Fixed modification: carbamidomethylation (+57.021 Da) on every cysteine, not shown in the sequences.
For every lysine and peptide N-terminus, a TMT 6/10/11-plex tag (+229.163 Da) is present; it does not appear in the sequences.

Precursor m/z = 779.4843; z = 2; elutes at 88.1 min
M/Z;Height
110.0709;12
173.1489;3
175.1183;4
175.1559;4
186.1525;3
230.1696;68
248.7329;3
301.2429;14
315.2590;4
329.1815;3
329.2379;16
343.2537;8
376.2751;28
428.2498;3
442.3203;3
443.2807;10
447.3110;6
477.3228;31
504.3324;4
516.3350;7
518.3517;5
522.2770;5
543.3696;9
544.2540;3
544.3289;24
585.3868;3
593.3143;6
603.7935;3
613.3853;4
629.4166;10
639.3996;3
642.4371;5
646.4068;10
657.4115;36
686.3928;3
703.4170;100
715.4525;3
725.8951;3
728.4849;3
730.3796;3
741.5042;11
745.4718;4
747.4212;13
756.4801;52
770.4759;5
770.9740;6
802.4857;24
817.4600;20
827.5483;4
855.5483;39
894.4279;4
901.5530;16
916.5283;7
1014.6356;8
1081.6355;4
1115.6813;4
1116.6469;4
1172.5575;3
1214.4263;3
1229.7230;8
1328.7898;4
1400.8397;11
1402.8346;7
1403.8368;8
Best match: VNTIVVPETK [0.99]
PTMs: only the fixed ones; Elemental formula: C65[13C]8H126N14[15N]2O20; Error: -0.2 ppm; Intensity explained: 71%; Bond coverage: 8 of 9; Protein match: Cadherin domain-containing protein (CDHR5, A0ABI7W6L3); Residues: 129-138; Organism: Felis catus
Annotated peaks: intact tag (230.1696) | a1 (301.2429) | int. NTI (329.1815) | b1 (329.2379) | y1 (376.2751) | int. NTIV (428.2498) | b2 (443.2807) | y2 (477.3228) | a3 (516.3350) | b3 (544.3289) | a4 (629.4166) | b4-H2O (639.3996) | b4 (657.4115) | y4-NH3 (686.3928) | y4 (703.4170) | a5 (728.4849) | b5 (756.4801) | p-H2O(2+) (770.4759) | p-NH3(2+) (770.9740) | y5 (802.4857) | a6 (827.5483) | b6 (855.5483) | y6 (901.5530) | y7 (1014.6356) | b8 (1081.6355) | y8 (1115.6813) | y9 (1229.7230)
Probable co-eluting peptide: YEAWNQTTVMHVQAAK, 3+, precursor 779.08. Ions: y2 (447.3110) | y3 (518.3517) | b2 (522.2770) | b3 (593.3143) | y4 (646.4068) | y5 (745.4718)

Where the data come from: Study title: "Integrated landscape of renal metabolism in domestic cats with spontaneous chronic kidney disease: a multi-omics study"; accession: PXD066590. The sample material stems from Felis catus. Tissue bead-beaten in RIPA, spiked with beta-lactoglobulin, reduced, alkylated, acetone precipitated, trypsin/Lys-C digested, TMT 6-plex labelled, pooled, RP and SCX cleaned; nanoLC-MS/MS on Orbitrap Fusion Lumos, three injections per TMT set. Conditions of this sample: material: kidney cortex. The proteins underwent trypsin digestion. Instrument = Orbitrap Fusion Lumos.